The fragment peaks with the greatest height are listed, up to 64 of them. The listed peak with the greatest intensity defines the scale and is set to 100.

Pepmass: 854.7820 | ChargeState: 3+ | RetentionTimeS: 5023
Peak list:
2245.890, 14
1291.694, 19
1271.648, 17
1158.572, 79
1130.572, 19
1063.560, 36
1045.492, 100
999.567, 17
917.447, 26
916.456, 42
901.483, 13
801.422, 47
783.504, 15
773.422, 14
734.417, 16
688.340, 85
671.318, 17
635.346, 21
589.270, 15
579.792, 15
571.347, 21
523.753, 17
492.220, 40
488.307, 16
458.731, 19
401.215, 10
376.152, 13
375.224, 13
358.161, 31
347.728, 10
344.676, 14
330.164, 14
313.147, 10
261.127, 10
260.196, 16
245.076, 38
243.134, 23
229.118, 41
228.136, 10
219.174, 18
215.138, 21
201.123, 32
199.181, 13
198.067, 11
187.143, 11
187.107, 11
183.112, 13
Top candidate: [Carbamidomethyl]-RYDPVIDELLEVTDLVM[Oxidation]LDLK
Chance of being right: 0.70
Runners-up: none
Fragment annotation: y2 260.196, y3 375.224, y4 488.307, y5 635.346, y6 734.417, y9 1063.560, y11 1291.694, b3 492.220, b4 589.270, b5 688.340, b5²⁺ 344.676, b6 801.422, b6²⁺ 401.215, b7 916.456, b7²⁺ 458.731, b8 1045.492, b9 1158.572, b9²⁺ 579.792, b10 1271.648, y5-CH4SO 571.347, y9-CH4SO 999.567, b5-NH3 671.318, internal VT-H2O 183.112, internal VT 201.123, internal EL-CO 215.138, internal ID 229.118, internal EL 243.134, internal DE 245.076, internal M[Oxidation]L 261.127, internal EVT 330.164, internal IDE 358.161, internal YDP 376.152

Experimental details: Origin (species): Escherichia coli. Proteolysis was carried out with trypsin. MS/MS on Q Exactive, fragmentation by HCD.